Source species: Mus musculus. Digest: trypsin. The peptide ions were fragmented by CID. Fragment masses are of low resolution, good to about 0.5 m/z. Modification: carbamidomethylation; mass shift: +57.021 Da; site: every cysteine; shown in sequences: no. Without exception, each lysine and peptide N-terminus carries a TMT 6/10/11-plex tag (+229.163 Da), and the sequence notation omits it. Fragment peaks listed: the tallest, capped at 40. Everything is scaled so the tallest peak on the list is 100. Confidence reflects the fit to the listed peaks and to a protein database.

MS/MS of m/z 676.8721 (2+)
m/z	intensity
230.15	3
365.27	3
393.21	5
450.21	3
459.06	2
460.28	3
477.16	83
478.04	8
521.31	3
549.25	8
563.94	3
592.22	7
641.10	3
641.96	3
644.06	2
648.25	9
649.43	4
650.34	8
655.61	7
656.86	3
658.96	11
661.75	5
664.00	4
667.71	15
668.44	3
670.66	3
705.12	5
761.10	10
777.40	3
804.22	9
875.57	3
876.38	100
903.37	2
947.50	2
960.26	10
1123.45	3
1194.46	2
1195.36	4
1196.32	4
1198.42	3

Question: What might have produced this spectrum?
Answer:
- YGVVLDAGSSR [99%]

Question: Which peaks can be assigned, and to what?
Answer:
365.27 a(1)
393.21 b(1)
450.21 b(2)
459.06 y(5)-H2O
477.16 y(5)
478.04 y(5) 13C
521.31 a(3)
549.25 b(3)
592.22 y(6)
648.25 b(4)
649.43 b(4) 13C
667.71 prec-H2O^2+
705.12 y(7)
761.10 b(5)
804.22 y(8)
876.38 b(6)
903.37 y(9)
947.50 b(7)
960.26 y(10)

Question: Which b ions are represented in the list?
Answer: b1, b2, b3, b4, b5, b6 and b7.

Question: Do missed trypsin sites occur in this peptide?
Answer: No missed cleavages.

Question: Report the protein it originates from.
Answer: Ectonucleoside triphosphate diphosphohydrolase 3 (Entpd3, Q8BFW6), residues 57 to 67.

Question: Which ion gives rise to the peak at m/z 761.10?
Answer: mz=761.10; ion=b(5); description=the first 5 residues (YGVVL), charge 1+